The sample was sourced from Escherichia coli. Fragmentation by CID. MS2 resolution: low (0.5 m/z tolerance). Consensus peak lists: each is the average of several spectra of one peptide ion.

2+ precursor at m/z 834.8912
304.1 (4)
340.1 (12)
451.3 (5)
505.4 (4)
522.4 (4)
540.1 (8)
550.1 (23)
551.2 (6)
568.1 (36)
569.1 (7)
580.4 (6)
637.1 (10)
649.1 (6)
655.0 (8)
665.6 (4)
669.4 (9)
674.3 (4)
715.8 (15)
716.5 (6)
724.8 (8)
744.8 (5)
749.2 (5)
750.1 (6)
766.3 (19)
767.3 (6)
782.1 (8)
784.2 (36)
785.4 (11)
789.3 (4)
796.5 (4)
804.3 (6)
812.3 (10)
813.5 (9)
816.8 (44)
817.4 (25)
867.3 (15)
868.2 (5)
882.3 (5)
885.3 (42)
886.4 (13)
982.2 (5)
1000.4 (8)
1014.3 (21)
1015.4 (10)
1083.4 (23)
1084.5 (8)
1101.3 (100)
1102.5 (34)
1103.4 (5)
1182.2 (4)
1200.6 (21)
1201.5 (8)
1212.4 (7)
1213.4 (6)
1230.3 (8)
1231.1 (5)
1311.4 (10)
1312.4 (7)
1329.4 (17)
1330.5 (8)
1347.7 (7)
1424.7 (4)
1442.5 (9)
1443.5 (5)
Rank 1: GYTFVSETDTEVIAH - secure, 99%
Mods: none
Theoretical neutral mass: 1667.7679 Da
Share of listed intensity explained: 69%
Bonds covered: 11 of 14
Organism: Escherichia coli
Residues the ladder does not order: G1-Y2, T10-E11, A14-H15
Fragment annotation: 1101.3 is y10; 885.3 is y8; 784.2 is y7; 568.1 is y5 or b5; 1102.5 is y10+i; 1083.4 is b10-H2O or y10-H2O; 550.1 is b5-H2O or y5-H2O; 1014.3 is y9; 1200.6 is y11; 766.3 is y7-H2O or b7-H2O; 1329.4 is b12; 715.8 is y13-H2O^2; 867.3 is y8-H2O or b8-H2O; 886.4 is y8+i; 340.1 is y3; 1015.4 is y9+i; 637.1 is b6-H2O; 1311.4 is b12-H2O; 1442.5 is b13; 1230.3 is b11; 655.0 is b6; 724.8 is y13^2; 1330.5 is b12+i; 1201.5 is y11+i; 540.1 is a5; 1000.4 is b9; 1212.4 is b11-H2O; 1213.4 is b11-H2O+i; 982.2 is b9-H2O; 1443.5 is b13+i; 304.1 is b3-H2O; 674.3 is y12^2